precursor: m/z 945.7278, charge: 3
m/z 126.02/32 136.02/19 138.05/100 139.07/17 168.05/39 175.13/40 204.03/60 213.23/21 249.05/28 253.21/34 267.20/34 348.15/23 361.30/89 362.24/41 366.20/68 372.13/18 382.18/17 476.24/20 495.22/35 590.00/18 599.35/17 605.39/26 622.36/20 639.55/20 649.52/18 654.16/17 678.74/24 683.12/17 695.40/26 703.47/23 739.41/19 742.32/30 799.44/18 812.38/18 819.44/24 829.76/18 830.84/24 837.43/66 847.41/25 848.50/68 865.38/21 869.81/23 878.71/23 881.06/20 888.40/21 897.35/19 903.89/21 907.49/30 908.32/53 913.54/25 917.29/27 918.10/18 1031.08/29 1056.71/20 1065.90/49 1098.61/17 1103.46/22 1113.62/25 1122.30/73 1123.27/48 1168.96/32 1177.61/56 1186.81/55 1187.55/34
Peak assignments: y1 175.13; b3-H2O 348.15; y3 361.30; b3 366.20; y4 476.24; b4 495.22; y5 605.39; b11-H3PO4++ 639.55; b13-H3PO4++ 739.41; y6 742.32; y23+++ 869.81; b7 888.40; y24+++ 908.32; y17++ 917.29; y19++ 1031.08
Ranking:
  LDHELS(ph)LDRESEAGTGSSEHEDGER, probability 0.45
  LDHELSLDRES(ph)EAGTGSSEHEDGER, probability 0.40
  LDHELSLDRESEAGTGSS(ph)EHEDGER, probability 0.05
Species: Mus musculus

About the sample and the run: Derived from Mus musculus. Instrument of acquisition: Orbitrap Fusion Lumos. Fragment masses are of low resolution, good to about 0.5 m/z.